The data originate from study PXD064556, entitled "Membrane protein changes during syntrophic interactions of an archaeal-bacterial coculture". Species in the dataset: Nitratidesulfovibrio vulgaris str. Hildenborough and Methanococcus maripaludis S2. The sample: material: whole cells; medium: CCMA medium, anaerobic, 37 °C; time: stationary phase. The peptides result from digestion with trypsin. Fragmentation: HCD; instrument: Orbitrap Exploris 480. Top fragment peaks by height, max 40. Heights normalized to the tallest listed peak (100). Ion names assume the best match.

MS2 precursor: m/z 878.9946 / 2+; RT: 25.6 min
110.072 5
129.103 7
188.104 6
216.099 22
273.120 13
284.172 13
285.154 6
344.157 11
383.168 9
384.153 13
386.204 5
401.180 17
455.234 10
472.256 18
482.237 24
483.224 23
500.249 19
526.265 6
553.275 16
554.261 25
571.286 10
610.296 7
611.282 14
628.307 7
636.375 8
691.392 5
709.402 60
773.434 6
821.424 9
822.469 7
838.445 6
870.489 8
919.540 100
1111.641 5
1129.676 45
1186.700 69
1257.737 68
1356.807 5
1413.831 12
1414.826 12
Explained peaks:
- y8, 919.540
- y11, 1186.700
- y12, 1257.737
- y6, 709.402
- y10, 1129.676
- b7-NH3, 554.261
- b6-H2O, 482.237
- b6-NH3, 483.224
- b2, 216.099
- b6, 500.249
- a6, 472.256
- b5, 401.180
- b7-H2O, 553.275
- b8-NH3, 611.282
- b5-NH3, 384.153
- b3, 273.120
- y2, 284.172
- y14 M+1, 1414.826
- y14, 1413.831
- b4, 344.157
- b7, 571.286
- b10-NH3, 821.424
- b5-H2O, 383.168
- internal PLPTNI, 636.375
- b8-H2O, 610.296
- b8, 628.307
- y1-H2O, 129.103
- b10, 838.445
- a2, 188.104
- y13, 1356.807
- y6-H2O, 691.392
- imm(H), 110.072
Likeliest peptide: NTGAGVAGPIPLPTNIHK
How sure: 0.99
Runners-up: n/a
Formula: C78H129N23O23
Error: +6.5 ppm
Matched intensity: 93%
Bond coverage: 10 of 17